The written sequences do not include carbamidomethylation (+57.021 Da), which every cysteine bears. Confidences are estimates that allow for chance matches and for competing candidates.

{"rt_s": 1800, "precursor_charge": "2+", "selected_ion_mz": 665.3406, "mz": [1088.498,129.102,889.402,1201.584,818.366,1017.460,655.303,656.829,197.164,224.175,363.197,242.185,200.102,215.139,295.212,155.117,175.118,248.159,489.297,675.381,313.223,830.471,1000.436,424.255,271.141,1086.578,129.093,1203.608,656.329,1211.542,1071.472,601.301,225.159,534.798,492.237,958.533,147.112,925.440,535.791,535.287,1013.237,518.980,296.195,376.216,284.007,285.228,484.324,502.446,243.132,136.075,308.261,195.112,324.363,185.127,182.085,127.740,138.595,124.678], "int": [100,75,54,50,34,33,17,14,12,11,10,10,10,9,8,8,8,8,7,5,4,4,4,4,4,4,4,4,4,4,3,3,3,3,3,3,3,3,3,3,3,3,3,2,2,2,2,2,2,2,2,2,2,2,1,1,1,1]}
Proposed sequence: KLAQAYYESTR - 0.99
Monoisotopic mass: 1328.6725 Da
Precursor error: -4.4 ppm
Cleavages seen: 9 of 10
From protein: Filaggrin (FLG, P20930)
Species: Homo sapiens
Precursor neutral mass: 1328.667 Da
Order not shown by the fragments: S9-T10
Annotation:
- 175.12: y1+
- 363.20: y3+
- 492.24: y4+
- 655.30: y5+
- 818.37: y6+
- 889.40: y7+
- 1017.46: y8+
- 1088.50: y9+
- 1201.58: y10+
- 601.30: y10++
- 242.19: b2+
- 313.22: b3+
- 675.38: b6+
- 1000.44: y8-NH3+
- 1071.47: y9-NH3+
- 224.18: b2-H2O+
- 225.16: b2-NH3+
- 295.21: b3-H2O+
- 296.20: b3-NH3+
- 424.26: b4-NH3+
- 285.23: a3+
- 656.83: precursor-NH3++
- 185.13: int. LA
- 200.10: int. AQ
- 271.14: int. AQA
- 136.08: Imm-Y

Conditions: Organism(s): Homo sapiens. MS2 fragmentation method: HCD.